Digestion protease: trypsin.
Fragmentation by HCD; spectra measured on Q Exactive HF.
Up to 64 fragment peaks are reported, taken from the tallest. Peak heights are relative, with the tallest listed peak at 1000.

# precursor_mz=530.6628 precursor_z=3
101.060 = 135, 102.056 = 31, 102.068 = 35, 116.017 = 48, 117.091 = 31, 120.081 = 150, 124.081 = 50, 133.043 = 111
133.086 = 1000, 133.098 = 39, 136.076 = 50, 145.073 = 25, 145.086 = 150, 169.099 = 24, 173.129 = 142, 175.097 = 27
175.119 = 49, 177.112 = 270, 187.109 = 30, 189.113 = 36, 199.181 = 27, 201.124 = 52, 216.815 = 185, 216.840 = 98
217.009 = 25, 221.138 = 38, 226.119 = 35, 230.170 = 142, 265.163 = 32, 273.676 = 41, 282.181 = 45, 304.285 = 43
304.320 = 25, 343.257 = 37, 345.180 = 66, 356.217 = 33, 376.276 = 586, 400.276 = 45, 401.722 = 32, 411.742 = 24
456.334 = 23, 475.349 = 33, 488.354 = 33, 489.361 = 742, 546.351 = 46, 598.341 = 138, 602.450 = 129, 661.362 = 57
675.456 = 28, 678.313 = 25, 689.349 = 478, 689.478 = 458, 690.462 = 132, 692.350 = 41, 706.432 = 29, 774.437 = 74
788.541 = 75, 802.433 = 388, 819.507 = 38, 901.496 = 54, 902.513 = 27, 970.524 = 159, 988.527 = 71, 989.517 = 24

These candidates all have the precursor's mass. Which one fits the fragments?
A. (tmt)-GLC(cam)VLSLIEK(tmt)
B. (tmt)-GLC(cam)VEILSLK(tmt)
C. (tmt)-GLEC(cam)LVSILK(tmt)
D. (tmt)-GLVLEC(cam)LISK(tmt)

C. Series b and y, matched ions: 2 for A, 5 for B, 10 for C and 4 for D.

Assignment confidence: very strong
Peaks accounted for:
- 489.36: y2
- 376.28: y1
- 689.35: b4
- 689.48: y4
- 802.43: b5
- 970.52: b7-H2O
- 173.13: int SI-CO
- 230.17: intact tag
- 602.45: y3
- 133.04: immonium C(cam)
- 788.54: y5
- 774.44: a5
- 988.53: b7
- 901.50: b6
- 201.12: int SI
- 400.28: b2
- 102.06: immonium E
- 187.11: int VS
- 169.10: int VS-H2O